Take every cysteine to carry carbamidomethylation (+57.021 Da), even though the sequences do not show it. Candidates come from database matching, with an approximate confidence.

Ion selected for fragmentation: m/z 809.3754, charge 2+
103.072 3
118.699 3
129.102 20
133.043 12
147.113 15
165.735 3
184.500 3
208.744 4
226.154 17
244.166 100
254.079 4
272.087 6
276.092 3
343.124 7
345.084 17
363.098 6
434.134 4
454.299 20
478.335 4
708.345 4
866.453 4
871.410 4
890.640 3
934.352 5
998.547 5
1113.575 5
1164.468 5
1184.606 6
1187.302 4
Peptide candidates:
#1 N[+0.9840]SCAADDKATEPLPK 0.98
Modified residues: deamidation on N1; Elemental formula: C66H108N18O27S; Precursor error: +0.6 ppm; Explained intensity: 79%; Neutral mass: 1616.736 Da; Order taken from the database: N1-S2, D7-A9, T10-E11, P12-L13
Interpreted peaks: y1-H2O = 129.102, imm C(cam) = 133.043, y1 = 147.113, y2-H2O = 226.154, y2 = 244.166, b3-H2O = 345.084, b3 = 363.098, b4 = 434.134, y4 = 454.299, y13++ = 708.345, b9 = 934.352, y9 = 998.547, y10 = 1113.575, y11 = 1184.606

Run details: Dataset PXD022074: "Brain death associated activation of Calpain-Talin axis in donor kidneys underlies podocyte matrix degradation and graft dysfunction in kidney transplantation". Sample: Homo sapiens. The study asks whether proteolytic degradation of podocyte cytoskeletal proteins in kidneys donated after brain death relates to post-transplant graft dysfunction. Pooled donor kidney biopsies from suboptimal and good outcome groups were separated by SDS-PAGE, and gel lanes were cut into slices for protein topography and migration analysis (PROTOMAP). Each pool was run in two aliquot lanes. Recorded for this sample: run type: fraction series; material: kidney cortex biopsy, pooled; fraction: gel slice 08. Digested with trypsin. The measurements were made on Q Exactive HF.